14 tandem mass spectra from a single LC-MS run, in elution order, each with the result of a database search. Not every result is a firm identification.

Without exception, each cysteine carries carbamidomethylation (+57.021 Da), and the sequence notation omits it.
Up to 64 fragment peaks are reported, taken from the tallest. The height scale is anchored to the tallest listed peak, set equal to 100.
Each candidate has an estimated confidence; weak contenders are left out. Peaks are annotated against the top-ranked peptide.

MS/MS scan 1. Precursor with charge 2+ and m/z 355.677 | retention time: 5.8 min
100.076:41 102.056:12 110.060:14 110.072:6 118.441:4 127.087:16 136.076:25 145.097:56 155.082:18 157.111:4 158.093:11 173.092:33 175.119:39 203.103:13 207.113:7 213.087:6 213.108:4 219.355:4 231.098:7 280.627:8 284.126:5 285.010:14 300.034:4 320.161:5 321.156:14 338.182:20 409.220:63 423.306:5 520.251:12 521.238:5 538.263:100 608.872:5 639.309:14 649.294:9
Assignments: 538.263 -> y5; 173.092 -> b2; 521.238 -> y5-NH3; 155.082 -> b2-H2O; 145.097 -> a2; 136.076 -> immonium Y
Interpretation: TANGGYK, 0.60; alternatively anything else, 0.40
Measured neutral mass: 709.339 Da

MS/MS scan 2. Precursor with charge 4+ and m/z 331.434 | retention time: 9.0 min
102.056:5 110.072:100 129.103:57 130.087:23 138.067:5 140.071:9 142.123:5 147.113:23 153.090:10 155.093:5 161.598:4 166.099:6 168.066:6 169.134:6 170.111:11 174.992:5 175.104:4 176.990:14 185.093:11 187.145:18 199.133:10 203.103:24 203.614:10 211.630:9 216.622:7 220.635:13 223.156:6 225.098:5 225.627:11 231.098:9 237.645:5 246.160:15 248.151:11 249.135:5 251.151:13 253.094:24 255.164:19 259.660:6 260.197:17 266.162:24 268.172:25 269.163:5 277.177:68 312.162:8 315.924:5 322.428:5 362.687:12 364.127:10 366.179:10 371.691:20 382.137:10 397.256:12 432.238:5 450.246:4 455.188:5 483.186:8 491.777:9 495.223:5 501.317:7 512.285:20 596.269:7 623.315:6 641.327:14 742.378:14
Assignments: 147.113 -> y1; 260.197 -> y2; 397.256 -> y3; 199.133 -> y3 2+; 512.285 -> y4; 641.327 -> y5; 742.378 -> y6; 371.691 -> y6 2+; 266.162 -> b2; 129.103 -> y1-H2O; 130.087 -> y1-NH3; 623.315 -> y5-H2O; 312.162 -> y5-H2O 2+; 362.687 -> y6-H2O 2+; 248.151 -> b2-H2O; 249.135 -> b2-NH3; 175.104 -> b3-H2O 2+; 450.246 -> b4-H2O; 225.627 -> b4-H2O 2+; 364.127 -> internal EDH-H2O; 366.179 -> internal DHL; 382.137 -> internal EDH; 483.186 -> internal TEDH; 495.223 -> internal EDHL; 102.056 -> immonium E; 110.072 -> immonium H
Interpretation: HKTTITEDHLK, 0.99
Backbone bonds with an ion: 7 of 10
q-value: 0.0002
Measured neutral mass: 1321.707 Da

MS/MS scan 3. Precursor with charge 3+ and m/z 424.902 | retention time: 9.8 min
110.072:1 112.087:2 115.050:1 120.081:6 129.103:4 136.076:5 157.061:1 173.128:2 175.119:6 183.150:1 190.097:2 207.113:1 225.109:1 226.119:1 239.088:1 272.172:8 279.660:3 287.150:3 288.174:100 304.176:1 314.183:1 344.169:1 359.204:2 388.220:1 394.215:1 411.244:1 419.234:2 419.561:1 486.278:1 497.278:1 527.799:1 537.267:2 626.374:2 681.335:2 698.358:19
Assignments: 175.119 -> y1; 272.172 -> y2; 288.174 -> y4 2+; 394.215 -> y6 2+; 486.278 -> b4; 698.358 -> b6; 411.244 -> y3-NH3; 279.660 -> y4-NH3 2+; 527.799 -> y8-NH3 2+; 681.335 -> b6-NH3; 304.176 -> internal FR; 112.087 -> immonium R-NH3; 120.081 -> immonium F
Interpretation: SNKRPDFRPR, 0.90
Backbone bonds with an ion: 4 of 9
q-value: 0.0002
From protein: Complement C3 (LOC106569365, A0A1S3LZ12)
Location: 559-568
Measured neutral mass: 1271.684 Da

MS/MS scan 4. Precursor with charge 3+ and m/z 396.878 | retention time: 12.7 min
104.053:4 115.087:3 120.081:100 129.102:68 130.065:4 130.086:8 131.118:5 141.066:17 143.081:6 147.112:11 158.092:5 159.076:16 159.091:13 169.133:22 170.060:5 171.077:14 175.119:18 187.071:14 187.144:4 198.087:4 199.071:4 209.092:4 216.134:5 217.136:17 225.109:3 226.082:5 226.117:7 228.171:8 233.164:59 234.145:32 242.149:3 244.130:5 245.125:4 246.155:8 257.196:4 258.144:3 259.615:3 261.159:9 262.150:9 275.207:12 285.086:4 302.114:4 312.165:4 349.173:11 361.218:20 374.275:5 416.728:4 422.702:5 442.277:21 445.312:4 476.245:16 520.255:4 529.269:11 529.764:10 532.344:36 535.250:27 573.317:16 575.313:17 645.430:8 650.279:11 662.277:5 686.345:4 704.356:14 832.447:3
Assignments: 175.119 -> y1; 262.150 -> y2; 361.218 -> y3; 476.245 -> y4; 575.313 -> y5; 704.356 -> y6; 832.447 -> y7; 416.728 -> y7 2+; 242.149 -> b2; 158.092 -> y1-NH3; 245.125 -> y2-NH3; 686.345 -> y6-H2O; 529.269 -> y9-H2O 2+
Interpretation: IQDKEVDVSR, 0.99
Backbone bonds with an ion: 8 of 9
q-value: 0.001
From protein: Inter-alpha-trypsin inhibitor heavy chain H3 isoform X1 (LOC106565161, A0A1S3L906)
Location: 862-871
Measured neutral mass: 1187.612 Da

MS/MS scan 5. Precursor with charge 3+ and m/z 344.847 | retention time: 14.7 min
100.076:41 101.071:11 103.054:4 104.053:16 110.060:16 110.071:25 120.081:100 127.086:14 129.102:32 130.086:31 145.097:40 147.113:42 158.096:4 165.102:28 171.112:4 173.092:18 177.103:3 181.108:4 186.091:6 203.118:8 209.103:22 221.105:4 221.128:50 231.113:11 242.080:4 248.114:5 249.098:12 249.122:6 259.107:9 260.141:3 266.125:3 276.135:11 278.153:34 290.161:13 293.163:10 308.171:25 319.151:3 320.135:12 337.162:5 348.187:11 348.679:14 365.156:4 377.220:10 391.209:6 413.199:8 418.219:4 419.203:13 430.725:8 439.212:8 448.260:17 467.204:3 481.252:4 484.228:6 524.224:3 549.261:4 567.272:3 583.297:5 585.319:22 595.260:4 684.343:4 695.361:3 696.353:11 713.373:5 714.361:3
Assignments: 147.113 -> y1; 278.153 -> y2; 377.220 -> y3; 448.260 -> y4; 585.319 -> y5; 293.163 -> y5 2+; 713.373 -> y6; 430.725 -> y7 2+; 481.252 -> y8 2+; 173.092 -> b2; 129.102 -> y1-H2O; 130.086 -> y1-NH3; 260.141 -> y2-H2O; 696.353 -> y6-NH3; 348.679 -> y6-NH3 2+; 567.272 -> b5-H2O; 145.097 -> a2; 171.112 -> internal AV; 181.108 -> internal HA-CO; 209.103 -> internal HA; 221.128 -> internal TF-CO; 231.113 -> internal TF-H2O; 249.122 -> internal TF; 266.125 -> internal QH; 276.135 -> internal FQ; 308.171 -> internal HAV; 337.162 -> internal QHA; 439.212 -> internal HAVM; 484.228 -> internal FQHA; 101.071 -> immonium Q; 104.053 -> immonium M; 110.071 -> immonium H; 120.081 -> immonium F
Interpretation: ATFQHAVMK, 0.99
Backbone bonds with an ion: 8 of 8
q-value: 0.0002
From protein: Albumin 1 (alb1, P21848)
Location: 201-209
Measured neutral mass: 1031.519 Da

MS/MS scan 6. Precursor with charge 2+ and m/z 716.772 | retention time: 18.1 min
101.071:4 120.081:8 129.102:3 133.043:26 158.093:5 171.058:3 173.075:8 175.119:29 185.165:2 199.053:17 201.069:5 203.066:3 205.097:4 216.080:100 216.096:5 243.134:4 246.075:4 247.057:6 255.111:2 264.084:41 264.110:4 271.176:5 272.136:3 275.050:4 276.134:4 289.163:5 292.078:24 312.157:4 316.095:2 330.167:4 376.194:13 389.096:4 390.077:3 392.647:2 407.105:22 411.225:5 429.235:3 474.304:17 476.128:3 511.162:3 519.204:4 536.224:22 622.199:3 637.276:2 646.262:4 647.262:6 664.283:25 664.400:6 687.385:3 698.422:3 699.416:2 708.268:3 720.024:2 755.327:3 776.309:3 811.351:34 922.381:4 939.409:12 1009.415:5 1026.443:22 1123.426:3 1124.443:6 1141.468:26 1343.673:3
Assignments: 175.119 -> y1; 289.163 -> y2; 376.194 -> y3; 536.224 -> y4; 664.283 -> y5; 811.351 -> y6; 939.409 -> y7; 1026.443 -> y8; 1141.468 -> y9; 292.078 -> b2; 407.105 -> b3; 622.199 -> b5; 158.093 -> y1-NH3; 272.136 -> y2-NH3; 647.262 -> y5-NH3; 922.381 -> y7-NH3; 1009.415 -> y8-NH3; 1124.443 -> y9-NH3; 389.096 -> b3-H2O; 476.128 -> b4-H2O; 133.043 -> a1; 264.084 -> a2; 203.066 -> internal DS; 216.096 -> internal SQ; 276.134 -> internal QF; 101.071 -> immonium Q; 120.081 -> immonium F
Interpretation: CMDSQFQCSNR, 0.99
Backbone bonds with an ion: 9 of 10
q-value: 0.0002
From protein: Complement factor H (LOC106599177, A0A1S3R0V0)
Location: 151-161
Measured neutral mass: 1431.529 Da

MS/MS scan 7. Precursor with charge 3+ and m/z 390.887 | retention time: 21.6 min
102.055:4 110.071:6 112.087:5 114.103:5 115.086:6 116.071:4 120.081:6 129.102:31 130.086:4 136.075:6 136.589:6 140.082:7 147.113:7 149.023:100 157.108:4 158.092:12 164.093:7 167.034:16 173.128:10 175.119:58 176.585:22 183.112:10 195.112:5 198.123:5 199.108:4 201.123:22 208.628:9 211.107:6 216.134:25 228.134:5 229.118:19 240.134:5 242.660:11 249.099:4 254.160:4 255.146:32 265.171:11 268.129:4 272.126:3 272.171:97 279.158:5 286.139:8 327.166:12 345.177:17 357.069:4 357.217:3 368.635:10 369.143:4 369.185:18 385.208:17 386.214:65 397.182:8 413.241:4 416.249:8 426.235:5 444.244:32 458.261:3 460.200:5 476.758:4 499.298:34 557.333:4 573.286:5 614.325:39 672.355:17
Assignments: 175.119 -> y1; 272.171 -> y2; 136.589 -> y2 2+; 386.214 -> y3; 499.298 -> y4; 614.325 -> y5; 216.134 -> b2; 345.177 -> b3; 444.244 -> b4; 557.333 -> b5; 672.355 -> b6; 157.108 -> y1-H2O; 158.092 -> y1-NH3; 254.160 -> y2-H2O; 255.146 -> y2-NH3; 369.185 -> y3-NH3; 198.123 -> b2-H2O; 199.108 -> b2-NH3; 327.166 -> b3-H2O; 426.235 -> b4-H2O; 416.249 -> a4; 385.208 -> p-NH3 3+; 201.123 -> internal EV-CO; 211.107 -> internal EV-H2O; 228.134 -> internal IN; 229.118 -> internal EV; 102.055 -> immonium E; 112.087 -> immonium R-NH3
Interpretation: SKEVLDINPR, 0.99
Backbone bonds with an ion: 8 of 9
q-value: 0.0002
From protein: Glutathione S-transferase A (GSTA, B9EM96)
Location: 45-54
Measured neutral mass: 1169.639 Da

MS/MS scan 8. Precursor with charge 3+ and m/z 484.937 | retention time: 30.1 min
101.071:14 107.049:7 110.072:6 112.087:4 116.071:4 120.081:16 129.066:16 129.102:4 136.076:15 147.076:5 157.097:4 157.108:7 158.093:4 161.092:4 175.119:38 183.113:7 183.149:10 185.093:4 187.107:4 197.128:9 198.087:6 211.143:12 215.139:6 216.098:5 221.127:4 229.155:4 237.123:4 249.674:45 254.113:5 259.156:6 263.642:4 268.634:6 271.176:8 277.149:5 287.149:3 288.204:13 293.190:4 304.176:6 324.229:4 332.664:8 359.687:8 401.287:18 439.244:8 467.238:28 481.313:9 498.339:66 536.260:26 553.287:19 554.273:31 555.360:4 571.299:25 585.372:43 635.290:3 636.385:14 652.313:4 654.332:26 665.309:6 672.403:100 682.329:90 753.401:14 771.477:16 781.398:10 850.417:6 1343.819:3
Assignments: 175.119 -> y1; 288.204 -> y2; 401.287 -> y3; 498.339 -> y4; 249.674 -> y4 2+; 585.372 -> y5; 293.190 -> y5 2+; 672.403 -> y6; 771.477 -> y7; 304.176 -> b2; 467.238 -> b3; 554.273 -> b4; 682.329 -> b5; 781.398 -> b6; 157.108 -> y1-H2O; 158.093 -> y1-NH3; 271.176 -> y2-NH3; 481.313 -> y4-NH3; 287.149 -> b2-NH3; 536.260 -> b4-H2O; 268.634 -> b4-H2O 2+; 665.309 -> b5-NH3; 332.664 -> b5-H2O 2+; 850.417 -> b7-H2O; 439.244 -> a3; 654.332 -> a5; 753.401 -> a6; 157.097 -> internal SP-CO; 183.149 -> internal PL-CO; 185.093 -> internal SP; 187.107 -> internal VS; 198.087 -> internal SQ-H2O; 211.143 -> internal PL; 216.098 -> internal SQ; 324.229 -> internal PLL; 101.071 -> immonium Q; 112.087 -> immonium R-NH3; 120.081 -> immonium F; 136.076 -> immonium Y
Interpretation: RFYSQVSSPLLR, 0.99
Backbone bonds with an ion: 10 of 11
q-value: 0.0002
Measured neutral mass: 1451.789 Da

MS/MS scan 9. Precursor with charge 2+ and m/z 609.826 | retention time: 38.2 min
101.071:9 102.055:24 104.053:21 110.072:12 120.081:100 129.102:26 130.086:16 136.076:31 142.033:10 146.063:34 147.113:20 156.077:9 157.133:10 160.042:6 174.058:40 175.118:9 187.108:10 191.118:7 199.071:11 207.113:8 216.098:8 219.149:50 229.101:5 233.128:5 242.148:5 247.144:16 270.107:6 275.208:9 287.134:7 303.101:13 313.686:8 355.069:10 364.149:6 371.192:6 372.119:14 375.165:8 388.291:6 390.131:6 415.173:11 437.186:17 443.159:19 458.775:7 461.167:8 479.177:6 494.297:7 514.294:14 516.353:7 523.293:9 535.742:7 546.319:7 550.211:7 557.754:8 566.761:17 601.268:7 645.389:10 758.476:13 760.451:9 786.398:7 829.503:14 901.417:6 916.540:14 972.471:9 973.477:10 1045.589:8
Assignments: 147.113 -> y1; 275.208 -> y2; 388.291 -> y3; 516.353 -> y4; 645.389 -> y5; 758.476 -> y6; 829.503 -> y7; 916.540 -> y8; 458.775 -> y8 2+; 1045.589 -> y9; 523.293 -> y9 2+; 174.058 -> b1; 303.101 -> b2; 390.131 -> b3; 461.167 -> b4; 129.102 -> y1-H2O; 130.086 -> y1-NH3; 514.294 -> y9-H2O 2+; 372.119 -> b3-H2O; 443.159 -> b4-H2O; 146.063 -> a1; 371.192 -> internal LEQ; 101.071 -> immonium Q; 102.055 -> immonium E; 104.053 -> immonium M
Interpretation: [+42.0106]-MESALEQLKK, 0.99
Backbone bonds with an ion: 9 of 9
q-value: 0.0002
Measured neutral mass: 1217.637 Da

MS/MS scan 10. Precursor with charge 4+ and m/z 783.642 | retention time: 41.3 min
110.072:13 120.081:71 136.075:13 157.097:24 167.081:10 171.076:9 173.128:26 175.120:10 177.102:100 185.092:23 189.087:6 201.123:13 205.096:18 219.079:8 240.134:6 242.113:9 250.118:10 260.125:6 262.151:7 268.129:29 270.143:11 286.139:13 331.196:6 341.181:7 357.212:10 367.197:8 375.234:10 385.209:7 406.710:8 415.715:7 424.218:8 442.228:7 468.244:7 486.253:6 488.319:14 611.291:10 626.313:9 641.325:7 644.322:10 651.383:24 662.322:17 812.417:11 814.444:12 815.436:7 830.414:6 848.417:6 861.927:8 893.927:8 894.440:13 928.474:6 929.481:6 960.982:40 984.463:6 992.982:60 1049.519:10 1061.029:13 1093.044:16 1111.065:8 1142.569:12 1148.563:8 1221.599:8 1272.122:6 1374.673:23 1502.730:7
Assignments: 175.120 -> y1; 262.151 -> y2; 375.234 -> y3; 488.319 -> y4; 651.383 -> y5; 814.444 -> y6; 928.474 -> y7; 1148.563 -> y9; 1374.673 -> y11; 893.927 -> y14 2+; 992.982 -> y16 2+; 662.322 -> y16 3+; 1049.519 -> y17 2+; 1093.044 -> y18 2+; 1142.569 -> y19 2+; 1221.599 -> y21 2+; 1272.122 -> y22 2+; 205.096 -> b2; 848.417 -> b9; 861.927 -> y14-CH4SO 2+; 960.982 -> y16-CH4SO 2+; 984.463 -> y16-NH3 2+; 830.414 -> b9-H2O; 929.481 -> b10-H2O; 177.102 -> a2; 157.097 -> internal PS-CO; 167.081 -> internal PS-H2O; 171.076 -> internal ST-H2O; 173.128 -> internal TV-CO; 185.092 -> internal PS; 189.087 -> internal ST; 201.123 -> internal TV; 242.113 -> internal TSA-H2O; 260.125 -> internal TSA; 268.129 -> internal PST-H2O; 286.139 -> internal PST; 385.209 -> internal PSTV; 486.253 -> internal PSTVT; 611.291 -> internal PTHM[+15.9949]K; 110.072 -> immonium H; 120.081 -> immonium F; 136.075 -> immonium Y
Interpretation: GFPSTVTSAVSIPTHM[+15.9949]KPEGYNYYLLSR, 0.99
Backbone bonds with an ion: 17 of 27
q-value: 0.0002
From protein: Proteoglycan 4 isoform X1 (LOC106584136, A0A1S3PA95)
Location: 684-711
Measured neutral mass: 3130.539 Da

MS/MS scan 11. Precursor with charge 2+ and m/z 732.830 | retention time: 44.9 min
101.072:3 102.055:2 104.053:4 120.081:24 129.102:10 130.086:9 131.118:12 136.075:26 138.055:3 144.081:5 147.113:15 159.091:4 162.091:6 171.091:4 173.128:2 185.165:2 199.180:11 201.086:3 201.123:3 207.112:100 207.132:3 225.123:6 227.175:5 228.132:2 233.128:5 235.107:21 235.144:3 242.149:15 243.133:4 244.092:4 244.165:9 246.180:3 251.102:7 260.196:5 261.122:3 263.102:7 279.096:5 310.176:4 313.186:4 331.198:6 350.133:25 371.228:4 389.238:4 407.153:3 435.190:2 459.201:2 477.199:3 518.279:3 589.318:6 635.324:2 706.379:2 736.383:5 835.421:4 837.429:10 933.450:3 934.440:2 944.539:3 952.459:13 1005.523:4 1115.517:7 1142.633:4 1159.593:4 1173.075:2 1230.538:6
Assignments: 147.113 -> y1; 260.196 -> y2; 389.238 -> y3; 518.279 -> y4; 589.318 -> y5; 736.383 -> y6; 837.429 -> y7; 952.459 -> y8; 1115.517 -> y9; 1230.538 -> y10; 235.107 -> b2; 350.133 -> b3; 129.102 -> y1-H2O; 130.086 -> y1-NH3; 371.228 -> y3-H2O; 934.440 -> y8-H2O; 207.112 -> a2; 201.086 -> internal AE; 225.123 -> internal EL-H2O; 243.133 -> internal EL; 251.102 -> internal DY-CO; 263.102 -> internal FD; 279.096 -> internal DY; 477.199 -> internal FAEE; 102.055 -> immonium E; 120.081 -> immonium F; 136.075 -> immonium Y
Interpretation: SFDYDTFAEELK, 0.99
Backbone bonds with an ion: 10 of 11
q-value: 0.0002
From protein: Apolipoprotein B-100 (LOC106571178, A0A1S3M854)
Location: 2234-2245
Measured neutral mass: 1463.645 Da
Probable second peptide in the scan: LQAM[+15.9949]GLEDLFSPK [z=2] - 242.149 -> b2; 244.165 -> y2; 313.186 -> b3; 331.198 -> y3; 835.421 -> y7; 1005.523 -> y9

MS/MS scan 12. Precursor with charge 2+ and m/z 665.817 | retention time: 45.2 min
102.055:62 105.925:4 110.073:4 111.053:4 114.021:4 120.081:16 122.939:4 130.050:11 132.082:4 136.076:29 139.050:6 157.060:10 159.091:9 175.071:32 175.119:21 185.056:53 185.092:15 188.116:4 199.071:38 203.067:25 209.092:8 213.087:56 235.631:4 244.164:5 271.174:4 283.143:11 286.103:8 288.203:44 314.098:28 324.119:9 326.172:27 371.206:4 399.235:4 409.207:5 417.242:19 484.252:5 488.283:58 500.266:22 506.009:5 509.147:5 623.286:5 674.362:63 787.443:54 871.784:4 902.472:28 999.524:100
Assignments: 175.119 -> y1; 288.203 -> y2; 417.242 -> y3; 488.283 -> y4; 674.362 -> y5; 787.443 -> y6; 902.472 -> y7; 999.524 -> y8; 500.266 -> y8 2+; 203.067 -> b2; 271.174 -> y2-NH3; 399.235 -> y3-H2O; 185.056 -> b2-H2O; 314.098 -> b3-H2O; 175.071 -> a2; 185.092 -> internal PD-CO; 213.087 -> internal PD; 326.172 -> internal PDL; 371.206 -> internal LWA; 102.055 -> immonium E; 159.091 -> immonium W
Interpretation: DSEPDLWAELR, 0.99
Backbone bonds with an ion: 9 of 10
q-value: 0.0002
Measured neutral mass: 1329.619 Da

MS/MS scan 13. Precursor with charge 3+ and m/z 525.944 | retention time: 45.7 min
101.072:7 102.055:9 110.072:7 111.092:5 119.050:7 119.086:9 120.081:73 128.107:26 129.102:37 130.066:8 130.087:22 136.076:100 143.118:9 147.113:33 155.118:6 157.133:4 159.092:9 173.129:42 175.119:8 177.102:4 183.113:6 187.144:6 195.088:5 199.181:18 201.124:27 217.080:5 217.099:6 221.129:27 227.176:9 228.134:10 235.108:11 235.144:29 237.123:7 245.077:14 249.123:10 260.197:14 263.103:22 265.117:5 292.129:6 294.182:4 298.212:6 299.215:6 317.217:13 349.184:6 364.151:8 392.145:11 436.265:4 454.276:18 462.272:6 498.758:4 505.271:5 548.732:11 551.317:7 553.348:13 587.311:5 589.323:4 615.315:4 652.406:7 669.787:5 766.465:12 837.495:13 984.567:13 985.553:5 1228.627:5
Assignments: 147.113 -> y1; 260.197 -> y2; 317.217 -> y3; 454.276 -> y4; 553.348 -> y5; 652.406 -> y6; 766.465 -> y7; 837.495 -> y8; 984.567 -> y9; 1228.627 -> y11; 201.124 -> b2; 129.102 -> y1-H2O; 130.087 -> y1-NH3; 436.265 -> y4-H2O; 183.113 -> b2-H2O; 173.129 -> a2; 364.151 -> internal TFD; 392.145 -> internal FDE; 102.055 -> immonium E; 110.072 -> immonium H; 120.081 -> immonium F
Interpretation: VTFDEFANVVHGLK, 0.99
Backbone bonds with an ion: 11 of 13
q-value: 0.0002
Measured neutral mass: 1574.810 Da

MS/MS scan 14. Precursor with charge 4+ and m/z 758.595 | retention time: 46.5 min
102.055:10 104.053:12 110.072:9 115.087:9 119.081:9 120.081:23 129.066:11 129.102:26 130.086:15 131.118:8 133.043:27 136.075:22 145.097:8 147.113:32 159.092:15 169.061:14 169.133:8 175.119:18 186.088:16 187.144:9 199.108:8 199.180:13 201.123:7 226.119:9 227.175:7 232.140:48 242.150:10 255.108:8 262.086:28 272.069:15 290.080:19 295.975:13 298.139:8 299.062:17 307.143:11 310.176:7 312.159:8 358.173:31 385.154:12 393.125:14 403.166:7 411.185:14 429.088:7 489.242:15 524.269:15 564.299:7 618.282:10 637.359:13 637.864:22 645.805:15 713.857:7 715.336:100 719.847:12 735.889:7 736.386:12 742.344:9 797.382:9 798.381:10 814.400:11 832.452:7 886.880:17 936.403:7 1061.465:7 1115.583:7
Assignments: 175.119 -> y1; 232.140 -> y2; 489.242 -> y5; 618.282 -> y6; 715.336 -> y7; 358.173 -> y7 2+; 814.400 -> y8; 1061.465 -> y10; 262.086 -> b2; 393.125 -> b3; 742.344 -> b13 2+; 886.880 -> b15 2+; 797.382 -> y8-NH3; 298.139 -> internal PEA; 385.154 -> internal ICE-H2O; 403.166 -> internal ICE; 102.055 -> immonium E; 104.053 -> immonium M; 110.072 -> immonium H; 133.043 -> immonium C(cam); 159.092 -> immonium W
Interpretation: TCMVSGWSNHLPICEVVSCVPEAADGR, 0.90
Backbone bonds with an ion: 11 of 26
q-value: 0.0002
From protein: Complement factor H (cfhl5, A0ABM3CBB4)
Location: 146-172
Measured neutral mass: 3030.351 Da

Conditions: Material from Salmo salar was analysed. The proteins had been digested by trypsin. Fragmentation was carried out by HCD, with Q Exactive as the instrument.